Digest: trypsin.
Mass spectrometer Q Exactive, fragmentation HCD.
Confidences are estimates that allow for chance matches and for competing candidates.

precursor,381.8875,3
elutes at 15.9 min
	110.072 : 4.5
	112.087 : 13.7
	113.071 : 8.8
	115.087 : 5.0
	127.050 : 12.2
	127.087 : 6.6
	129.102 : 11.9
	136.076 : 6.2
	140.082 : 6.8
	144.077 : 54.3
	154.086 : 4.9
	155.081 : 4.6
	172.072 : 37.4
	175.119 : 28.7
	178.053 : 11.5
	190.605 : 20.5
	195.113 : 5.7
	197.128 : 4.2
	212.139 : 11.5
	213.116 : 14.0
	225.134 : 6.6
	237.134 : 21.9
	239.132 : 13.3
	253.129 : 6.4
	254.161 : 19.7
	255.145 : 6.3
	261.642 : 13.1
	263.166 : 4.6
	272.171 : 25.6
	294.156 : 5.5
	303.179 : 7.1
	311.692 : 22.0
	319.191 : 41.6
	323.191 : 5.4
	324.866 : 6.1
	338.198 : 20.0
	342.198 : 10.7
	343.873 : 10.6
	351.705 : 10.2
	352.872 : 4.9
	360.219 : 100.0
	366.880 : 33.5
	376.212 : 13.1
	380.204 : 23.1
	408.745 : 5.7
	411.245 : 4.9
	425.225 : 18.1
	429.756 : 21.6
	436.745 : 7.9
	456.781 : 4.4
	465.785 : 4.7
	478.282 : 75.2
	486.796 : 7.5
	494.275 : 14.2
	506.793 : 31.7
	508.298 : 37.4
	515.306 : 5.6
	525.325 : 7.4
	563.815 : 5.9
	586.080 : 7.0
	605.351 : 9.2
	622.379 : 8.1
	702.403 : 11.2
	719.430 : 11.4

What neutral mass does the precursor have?
1142.641 Da = 3 × (m/z − 1.00728).

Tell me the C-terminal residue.
R (arginine).

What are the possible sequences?
(cam)-GGPRPPPRPR (0.90)

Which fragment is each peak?
imm R-NH3: 112.087
internal GP-CO: 127.087
a2: 144.077
internal GP: 155.081
b2: 172.072
y1: 175.119
internal PP: 195.113
b4^2+: 213.116
b5-NH3^2+: 253.129
y2-H2O: 254.161
y2-NH3: 255.145
b5^2+: 261.642
y4^2+: 263.166
y2: 272.171
y5-NH3^2+: 303.179
y5^2+: 311.692
y8^3+: 324.866
y9^3+: 343.873
y6-NH3^2+: 351.705
y6^2+: 360.219
prec-NH3^3+: 376.212
y3-NH3: 411.245
b4: 425.225
y7-NH3^2+: 429.756
b8^2+: 436.745
y8-NH3^2+: 478.282
y8^2+: 486.796
y9-NH3^2+: 506.793
y4-NH3: 508.298
y9^2+: 515.306
y4: 525.325
y5-NH3: 605.351
y5: 622.379
y6-NH3: 702.403
y6: 719.430